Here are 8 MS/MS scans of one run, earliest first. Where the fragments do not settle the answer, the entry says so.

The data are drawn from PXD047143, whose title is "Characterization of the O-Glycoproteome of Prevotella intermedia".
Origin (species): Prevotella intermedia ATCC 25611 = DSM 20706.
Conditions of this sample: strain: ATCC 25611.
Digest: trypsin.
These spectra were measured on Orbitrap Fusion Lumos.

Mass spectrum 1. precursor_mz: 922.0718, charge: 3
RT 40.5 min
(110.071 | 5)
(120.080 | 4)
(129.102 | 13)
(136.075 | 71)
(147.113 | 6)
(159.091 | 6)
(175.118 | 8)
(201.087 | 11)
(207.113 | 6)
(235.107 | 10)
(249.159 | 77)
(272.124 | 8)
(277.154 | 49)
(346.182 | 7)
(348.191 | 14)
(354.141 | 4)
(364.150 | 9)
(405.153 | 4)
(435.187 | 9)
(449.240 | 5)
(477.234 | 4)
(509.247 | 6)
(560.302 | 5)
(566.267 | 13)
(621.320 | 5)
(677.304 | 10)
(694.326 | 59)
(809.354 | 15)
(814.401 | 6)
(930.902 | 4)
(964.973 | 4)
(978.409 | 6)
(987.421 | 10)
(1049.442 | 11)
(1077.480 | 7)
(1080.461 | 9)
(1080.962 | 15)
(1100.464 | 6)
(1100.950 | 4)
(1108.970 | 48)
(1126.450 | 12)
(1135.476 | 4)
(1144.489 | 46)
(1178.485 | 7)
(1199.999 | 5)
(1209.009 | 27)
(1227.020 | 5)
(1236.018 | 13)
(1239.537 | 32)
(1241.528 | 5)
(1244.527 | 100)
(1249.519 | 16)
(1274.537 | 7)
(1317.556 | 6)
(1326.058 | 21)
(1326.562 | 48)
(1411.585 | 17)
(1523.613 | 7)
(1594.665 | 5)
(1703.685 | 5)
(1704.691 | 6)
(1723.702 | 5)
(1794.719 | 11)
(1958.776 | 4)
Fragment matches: y1 = 175.12 | y3 = 346.18 | y4 = 509.25 | y5 = 566.27 | y6 = 694.33 | y7 = 809.35 | y10 = 1126.45 | y11 = 1239.54 | y13 = 1411.59 | y15 = 1703.69 | y17(2+) = 987.42 | y18(2+) = 1080.46 | y19(2+) = 1108.97 | y20(2+) = 1144.49 | y21(2+) = 1209.01 | y22(2+) = 1244.53 | y23(2+) = 1326.06 | b2 = 277.15 | b3 = 348.19 | b4 = 477.23 | y14-17 = 1523.61 | y17-18(2+) = 978.41 | y19-17(2+) = 1100.46 | y20-18(2+) = 1135.48 | y21-18(2+) = 1200.00 | y22-17(2+) = 1236.02 | y23-17(2+) = 1317.56 | a2 = 249.16 | a4 = 449.24 | int(AE) = 201.09 | int(YA-28) = 207.11 | int(YA) = 235.11 | int(AEA) = 272.12 | int(YAE) = 364.15 | int(YAEA) = 435.19 | immonium Y = 136.08 | immonium W = 159.09 | y18(2+) isotope = 1080.96 | y23(2+) isotope = 1326.56 | y15 isotope = 1704.69
Plausible peptides:
  IYAEAGWNRYEGDLD(-18.01)GYDQGYGNR 85%
  another sequence or form 15%

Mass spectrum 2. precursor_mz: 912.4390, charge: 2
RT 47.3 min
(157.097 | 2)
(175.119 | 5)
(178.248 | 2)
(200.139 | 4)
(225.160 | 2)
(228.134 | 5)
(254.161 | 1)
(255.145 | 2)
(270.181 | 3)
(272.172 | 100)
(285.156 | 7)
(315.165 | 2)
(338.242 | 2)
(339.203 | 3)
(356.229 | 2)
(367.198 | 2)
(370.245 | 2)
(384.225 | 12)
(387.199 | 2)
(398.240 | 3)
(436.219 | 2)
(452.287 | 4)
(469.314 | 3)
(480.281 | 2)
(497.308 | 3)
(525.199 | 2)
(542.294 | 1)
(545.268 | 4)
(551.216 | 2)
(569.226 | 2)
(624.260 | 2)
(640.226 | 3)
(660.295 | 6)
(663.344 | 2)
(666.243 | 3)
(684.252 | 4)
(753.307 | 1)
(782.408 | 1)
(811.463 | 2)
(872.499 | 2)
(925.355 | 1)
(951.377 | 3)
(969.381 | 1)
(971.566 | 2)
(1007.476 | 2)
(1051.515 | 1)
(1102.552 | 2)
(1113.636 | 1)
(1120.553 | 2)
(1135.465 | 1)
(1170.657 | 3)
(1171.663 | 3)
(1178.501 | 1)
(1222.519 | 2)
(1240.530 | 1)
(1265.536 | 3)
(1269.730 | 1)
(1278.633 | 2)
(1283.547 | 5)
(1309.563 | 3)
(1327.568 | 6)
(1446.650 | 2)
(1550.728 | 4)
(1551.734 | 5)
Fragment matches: y1 = 175.12 | y2 = 272.17 | y3 = 387.20 | y5 = 545.27 | y6 = 660.30 | y11 = 1240.53 | y12 = 1327.57 | b2 = 157.10 | b3 = 270.18 | b4 = 384.23 | b5 = 497.31 | b8 = 811.46 | y2-18 = 254.16 | y2-17 = 255.15 | y11-18 = 1222.52 | y12-18 = 1309.56 | b4-17 = 367.20 | b5-17 = 480.28 | a4 = 356.23 | a5 = 469.31 | int(LN-28) = 200.14 | int(LN) = 228.13 | int(GLN) = 285.16 | int(NIS) = 315.17 | int(GLNI) = 398.24
Plausible peptides:
  VGLNISNITDIDGTDPR with an aluminium ion in place of three protons (+23.958 Da); the site is not settled 90%

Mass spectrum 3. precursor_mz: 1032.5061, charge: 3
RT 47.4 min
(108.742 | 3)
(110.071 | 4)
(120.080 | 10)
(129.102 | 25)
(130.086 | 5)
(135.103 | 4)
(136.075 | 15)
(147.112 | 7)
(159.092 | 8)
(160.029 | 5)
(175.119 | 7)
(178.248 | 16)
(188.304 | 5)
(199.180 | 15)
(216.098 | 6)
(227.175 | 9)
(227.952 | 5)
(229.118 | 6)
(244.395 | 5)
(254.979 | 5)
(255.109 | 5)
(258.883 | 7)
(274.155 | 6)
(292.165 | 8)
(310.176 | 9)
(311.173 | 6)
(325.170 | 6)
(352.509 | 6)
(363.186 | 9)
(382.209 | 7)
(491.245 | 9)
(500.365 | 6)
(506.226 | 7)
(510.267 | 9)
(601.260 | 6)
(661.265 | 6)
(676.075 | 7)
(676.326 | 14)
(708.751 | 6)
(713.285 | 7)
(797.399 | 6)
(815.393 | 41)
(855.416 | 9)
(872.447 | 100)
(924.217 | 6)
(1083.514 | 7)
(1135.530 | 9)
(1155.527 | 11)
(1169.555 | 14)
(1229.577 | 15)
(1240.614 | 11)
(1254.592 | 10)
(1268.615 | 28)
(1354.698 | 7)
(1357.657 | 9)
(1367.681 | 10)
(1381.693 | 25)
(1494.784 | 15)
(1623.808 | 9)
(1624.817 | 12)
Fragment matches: no assignments
Plausible peptides: none found

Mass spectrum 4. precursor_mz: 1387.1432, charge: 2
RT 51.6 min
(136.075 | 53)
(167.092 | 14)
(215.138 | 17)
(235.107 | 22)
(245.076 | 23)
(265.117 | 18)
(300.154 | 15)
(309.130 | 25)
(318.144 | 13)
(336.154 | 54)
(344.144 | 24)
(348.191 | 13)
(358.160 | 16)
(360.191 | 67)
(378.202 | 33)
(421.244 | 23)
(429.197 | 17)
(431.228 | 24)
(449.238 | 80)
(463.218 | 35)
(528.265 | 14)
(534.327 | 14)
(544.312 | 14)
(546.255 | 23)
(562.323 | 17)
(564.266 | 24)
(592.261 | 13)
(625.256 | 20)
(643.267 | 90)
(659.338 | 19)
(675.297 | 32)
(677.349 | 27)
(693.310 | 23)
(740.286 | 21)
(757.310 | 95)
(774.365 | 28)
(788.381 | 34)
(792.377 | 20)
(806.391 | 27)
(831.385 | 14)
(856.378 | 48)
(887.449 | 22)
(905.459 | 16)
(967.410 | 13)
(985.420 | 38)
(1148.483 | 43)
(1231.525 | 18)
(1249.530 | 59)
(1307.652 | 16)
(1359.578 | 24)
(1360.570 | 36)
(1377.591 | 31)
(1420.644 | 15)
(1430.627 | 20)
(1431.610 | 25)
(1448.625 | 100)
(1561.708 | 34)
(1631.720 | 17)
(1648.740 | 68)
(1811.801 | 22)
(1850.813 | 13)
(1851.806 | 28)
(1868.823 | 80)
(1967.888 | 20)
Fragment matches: y5 = 643.27 | y6 = 757.31 | y7 = 856.38 | y8 = 985.42 | y9 = 1148.48 | y10 = 1249.53 | y11 = 1377.59 | y12 = 1448.63 | y13 = 1561.71 | y14 = 1648.74 | y15 = 1811.80 | y16 = 1868.82 | y17 = 1967.89 | b2 = 215.14 | b3 = 378.20 | b4 = 449.24 | b5 = 562.32 | b6 = 677.35 | b7 = 806.39 | b8 = 905.46 | y5-18 = 625.26 | y6-17 = 740.29 | y8-18 = 967.41 | y10-18 = 1231.53 | y11-18 = 1359.58 | y11-17 = 1360.57 | y12-18 = 1430.63 | y12-17 = 1431.61 | y14-17 = 1631.72 | y16-18 = 1850.81 | y16-17 = 1851.81 | b3-18 = 360.19 | b4-18 = 431.23 | b5-18 = 544.31 | b6-18 = 659.34 | b7-18 = 788.38 | b8-18 = 887.45 | b12-18 = 1307.65 | a4 = 421.24 | a5 = 534.33 | int(YA) = 235.11 | int(DE) = 245.08 | int(TY) = 265.12 | int(ALD) = 300.15 | int(NH(+57.02)) = 309.13 | int(TYA-18) = 318.14 | int(TYA) = 336.15 | int(DEV) = 344.14 | int(YAL) = 348.19 | int(LDE) = 358.16 | int(ALDE) = 429.20 | int(YALD) = 463.22 | immonium Y = 136.08
Plausible peptides:
  LTYALDEVGYSIAQTYEVNH(+57.02)TEEA 70%
  another sequence or form 30%

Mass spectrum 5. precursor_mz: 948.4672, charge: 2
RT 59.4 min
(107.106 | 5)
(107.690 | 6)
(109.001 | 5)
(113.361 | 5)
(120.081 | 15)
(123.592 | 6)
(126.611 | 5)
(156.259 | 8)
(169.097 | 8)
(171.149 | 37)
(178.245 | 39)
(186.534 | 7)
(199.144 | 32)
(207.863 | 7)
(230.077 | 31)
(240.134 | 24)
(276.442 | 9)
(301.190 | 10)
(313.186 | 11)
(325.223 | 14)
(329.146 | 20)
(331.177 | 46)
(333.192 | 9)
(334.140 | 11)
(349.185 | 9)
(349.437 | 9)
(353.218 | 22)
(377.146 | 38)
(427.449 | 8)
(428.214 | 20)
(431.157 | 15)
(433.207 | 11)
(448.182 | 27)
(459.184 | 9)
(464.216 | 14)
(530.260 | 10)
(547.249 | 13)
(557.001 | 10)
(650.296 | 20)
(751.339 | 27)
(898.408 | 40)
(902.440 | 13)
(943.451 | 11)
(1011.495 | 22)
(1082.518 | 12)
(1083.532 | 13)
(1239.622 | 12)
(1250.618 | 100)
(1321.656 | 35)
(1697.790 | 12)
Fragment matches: y2 = 349.19 | y3 = 464.22 | y4 = 650.30 | y5 = 751.34 | y6 = 898.41 | y7 = 1011.50 | y8 = 1082.52 | y10 = 1250.62 | y11 = 1321.66 | y14 = 1697.79 | b2 = 199.14 | b3 = 313.19 | b4 = 428.21 | y2-18 = 331.18 | a2 = 171.15 | int(AP) = 169.10 | int(ND) = 230.08 | int(APA) = 240.13 | int(VND) = 329.15 | int(DFA) = 334.14 | int(PAAI) = 353.22 | int(NDF) = 377.15 | int(NDFA) = 448.18 | immonium F = 120.08
Plausible peptides:
  VVNDFAPAAIFTWDW(+15.99)K 70%
  another sequence or form 30%

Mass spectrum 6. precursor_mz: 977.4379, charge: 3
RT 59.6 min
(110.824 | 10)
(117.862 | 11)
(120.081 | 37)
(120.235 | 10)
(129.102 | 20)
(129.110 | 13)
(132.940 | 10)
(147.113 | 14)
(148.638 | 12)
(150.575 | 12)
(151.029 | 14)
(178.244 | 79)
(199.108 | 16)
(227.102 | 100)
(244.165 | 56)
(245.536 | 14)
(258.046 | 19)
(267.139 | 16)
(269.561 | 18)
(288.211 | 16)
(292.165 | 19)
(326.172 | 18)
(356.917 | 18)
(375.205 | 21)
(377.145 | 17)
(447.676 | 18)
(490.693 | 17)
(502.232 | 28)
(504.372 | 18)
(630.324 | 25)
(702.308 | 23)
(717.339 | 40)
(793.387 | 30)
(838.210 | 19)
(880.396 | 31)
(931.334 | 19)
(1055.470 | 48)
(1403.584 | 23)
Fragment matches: y1 = 147.11 | y2 = 244.17 | y3 = 375.21 | y6 = 717.34 | y7 = 880.40 | y11 = 1403.58 | y11(2+) = 702.31 | b8 = 1055.47 | y1-18 = 129.10 | int(PEV) = 326.17 | int(FND) = 377.15 | int(N(+0.98)SWL) = 502.23 | immonium F = 120.08
Plausible peptides:
  MMYKN(+0.98)SWLPEVFNDFFYNNNMPK 85%
  another sequence or form 15%

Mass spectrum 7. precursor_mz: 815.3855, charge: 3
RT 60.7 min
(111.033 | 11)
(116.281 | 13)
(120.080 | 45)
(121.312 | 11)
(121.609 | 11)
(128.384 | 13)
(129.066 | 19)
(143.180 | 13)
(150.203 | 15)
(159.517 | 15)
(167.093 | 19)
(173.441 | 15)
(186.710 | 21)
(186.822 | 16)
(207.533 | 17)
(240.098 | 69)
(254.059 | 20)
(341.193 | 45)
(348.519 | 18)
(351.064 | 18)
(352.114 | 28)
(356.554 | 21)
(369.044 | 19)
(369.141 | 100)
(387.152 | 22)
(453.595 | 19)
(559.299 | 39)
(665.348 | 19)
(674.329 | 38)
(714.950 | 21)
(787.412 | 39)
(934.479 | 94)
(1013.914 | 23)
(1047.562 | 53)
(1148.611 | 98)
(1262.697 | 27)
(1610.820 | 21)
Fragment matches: y2 = 341.19 | y4 = 559.30 | y5 = 674.33 | y6 = 787.41 | y7 = 934.48 | y8 = 1047.56 | y9 = 1148.61 | y13 = 1610.82 | b3 = 387.15 | b2-18 = 240.10 | b3-18 = 369.14 | immonium F = 120.08
Plausible peptides:
  EQEMTSQSDFITLFIDAFH(+57.02)K 35%
  another sequence or form 65%

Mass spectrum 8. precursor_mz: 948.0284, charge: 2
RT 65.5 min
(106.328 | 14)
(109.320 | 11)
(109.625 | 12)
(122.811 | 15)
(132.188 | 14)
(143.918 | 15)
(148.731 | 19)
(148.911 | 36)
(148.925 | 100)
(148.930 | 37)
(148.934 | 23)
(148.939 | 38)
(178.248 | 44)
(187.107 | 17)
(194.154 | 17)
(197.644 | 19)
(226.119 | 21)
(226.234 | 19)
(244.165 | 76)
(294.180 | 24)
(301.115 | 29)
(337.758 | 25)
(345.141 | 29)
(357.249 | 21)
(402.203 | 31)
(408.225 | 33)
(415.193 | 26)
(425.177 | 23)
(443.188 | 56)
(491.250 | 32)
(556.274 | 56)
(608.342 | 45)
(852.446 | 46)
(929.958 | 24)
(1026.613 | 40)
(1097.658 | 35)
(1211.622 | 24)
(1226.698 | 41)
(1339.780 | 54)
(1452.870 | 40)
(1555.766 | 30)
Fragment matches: y2 = 244.17 | y3 = 357.25 | y10 = 1026.61 | y11 = 1097.66 | y12 = 1226.70 | y13 = 1339.78 | y14 = 1452.87 | b3 = 301.12 | b5 = 443.19 | b6 = 556.27 | b5-18 = 425.18 | a5 = 415.19
Plausible peptides:
  N(+0.98)GQAALIEAGEVAVTIIPK 80%
  NGQ(+0.98)AALIEAGEVAVTIIPK 5%